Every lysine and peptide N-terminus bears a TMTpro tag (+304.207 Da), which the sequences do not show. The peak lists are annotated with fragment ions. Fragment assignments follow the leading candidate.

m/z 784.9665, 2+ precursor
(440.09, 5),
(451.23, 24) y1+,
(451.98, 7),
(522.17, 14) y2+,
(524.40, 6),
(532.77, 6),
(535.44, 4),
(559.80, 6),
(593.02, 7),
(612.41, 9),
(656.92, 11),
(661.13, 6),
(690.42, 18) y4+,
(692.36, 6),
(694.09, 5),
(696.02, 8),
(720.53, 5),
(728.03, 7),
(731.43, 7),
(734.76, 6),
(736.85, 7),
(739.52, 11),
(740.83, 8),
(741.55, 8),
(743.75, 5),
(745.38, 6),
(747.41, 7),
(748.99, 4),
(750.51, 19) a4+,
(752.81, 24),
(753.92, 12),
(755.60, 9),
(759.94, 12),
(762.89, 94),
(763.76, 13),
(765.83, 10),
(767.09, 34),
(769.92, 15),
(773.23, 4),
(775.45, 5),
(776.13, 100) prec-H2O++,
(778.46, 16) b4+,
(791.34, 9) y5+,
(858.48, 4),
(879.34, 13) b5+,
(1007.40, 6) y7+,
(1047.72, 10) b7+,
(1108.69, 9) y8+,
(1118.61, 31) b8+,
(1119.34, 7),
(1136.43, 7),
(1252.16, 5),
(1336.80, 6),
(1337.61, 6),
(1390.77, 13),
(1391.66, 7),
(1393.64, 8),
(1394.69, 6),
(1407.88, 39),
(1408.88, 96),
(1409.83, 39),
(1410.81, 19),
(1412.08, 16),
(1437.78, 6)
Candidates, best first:
- RTSETPAAK: 99%
Elemental formula: C55[13C]14H119N15[15N]4O21
Error: +0.3 ppm
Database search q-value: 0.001
Neutral mass: 1567.918 Da
Stretches of unproven order: S3-E4, P6-A7

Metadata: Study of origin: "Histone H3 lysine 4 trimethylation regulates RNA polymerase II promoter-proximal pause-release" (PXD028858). Species sampled: Mus musculus. Sample details: strain: E14 embryonic stem cells, DPY30-mAID; material: cells; extract: immunoprecipitate; mixed conditions: vehicle (DMSO) 0 h and auxin 8 h; anti-RNA polymerase II and IgG control pull-downs. Proteins were digested with trypsin. The measurements used Orbitrap Fusion Lumos as the mass spectrometer and CID for fragmentation. Fragment m/z values are accurate only to about 0.5.